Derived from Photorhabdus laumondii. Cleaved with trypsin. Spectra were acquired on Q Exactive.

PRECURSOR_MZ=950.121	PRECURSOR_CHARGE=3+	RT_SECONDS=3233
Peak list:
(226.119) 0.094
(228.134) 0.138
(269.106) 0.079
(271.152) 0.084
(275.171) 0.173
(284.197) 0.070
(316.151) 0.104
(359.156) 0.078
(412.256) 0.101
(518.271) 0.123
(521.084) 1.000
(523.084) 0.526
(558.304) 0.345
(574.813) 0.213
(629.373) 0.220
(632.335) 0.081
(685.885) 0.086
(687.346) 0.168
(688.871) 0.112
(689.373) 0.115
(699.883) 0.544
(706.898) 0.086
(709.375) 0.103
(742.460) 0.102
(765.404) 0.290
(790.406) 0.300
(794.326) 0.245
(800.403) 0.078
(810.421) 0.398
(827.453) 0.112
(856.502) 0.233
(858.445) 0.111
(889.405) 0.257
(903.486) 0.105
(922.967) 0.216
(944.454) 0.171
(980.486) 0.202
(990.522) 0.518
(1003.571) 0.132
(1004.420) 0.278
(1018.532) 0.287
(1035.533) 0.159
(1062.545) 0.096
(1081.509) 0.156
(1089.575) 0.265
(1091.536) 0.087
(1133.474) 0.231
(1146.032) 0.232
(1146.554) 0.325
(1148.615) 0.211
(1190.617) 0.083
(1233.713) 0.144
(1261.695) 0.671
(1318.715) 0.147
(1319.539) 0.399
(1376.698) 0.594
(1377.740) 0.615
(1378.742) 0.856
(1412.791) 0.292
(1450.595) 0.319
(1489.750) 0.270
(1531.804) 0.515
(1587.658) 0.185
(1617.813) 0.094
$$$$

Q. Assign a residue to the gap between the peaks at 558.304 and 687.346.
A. The gap comes to 129.042. The residue that fits is glutamate (E), residue mass 129.043.

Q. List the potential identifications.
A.
- NRPNNITPQLIHMWEN[+0.9840]SDEPWGAK [confident, 99%]

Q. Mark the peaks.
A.
* 226.12 = internal PQ
* 228.13 = internal NI
* 269.11 = internal HM
* 271.15 = b2
* 275.17 = y3
* 518.27 = b9 2+
* 558.30 = y5
* 574.81 = b10 2+
* 687.35 = y6
* 699.88 = b12 2+
* 709.38 = b6
* 765.40 = b13 2+
* 794.33 = y13 2+
* 810.42 = b7
* 858.45 = b14 2+
* 889.41 = y8
* 922.97 = b15 2+
* 944.45 = parent-NH3 3+
* 980.49 = b16 2+
* 1035.53 = b9
* 1081.51 = b18 2+
* 1133.47 = y10
* 1146.03 = b19 2+
* 1148.62 = b10
* 1233.71 = a11
* 1261.70 = b11
* 1450.60 = y12
* 1587.66 = y13